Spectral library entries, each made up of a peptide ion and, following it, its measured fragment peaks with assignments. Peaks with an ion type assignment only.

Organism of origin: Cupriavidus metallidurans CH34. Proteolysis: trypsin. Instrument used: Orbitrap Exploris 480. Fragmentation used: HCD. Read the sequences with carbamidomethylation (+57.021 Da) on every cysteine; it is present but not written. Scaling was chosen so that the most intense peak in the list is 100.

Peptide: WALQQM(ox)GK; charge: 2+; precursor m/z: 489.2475
104.053 42 immonium M
129.102 50 y(1)-H2O
130.085 13 y(1)-NH3
147.113 25 y(1)
159.092 100 immonium W
204.134 22 y(2)
230.129 29 a(2)
258.124 25 b(2)
351.170 13 y(3)
462.201 11 y(4)-NH3
479.228 10 y(4)
590.262 14 y(5)-NH3
607.286 12 y(5)
656.373 26 y(6)-CH4SO
720.370 22 y(6)
727.410 33 y(7)-CH4SO
791.408 26 y(7)
Conf.: secure, 99%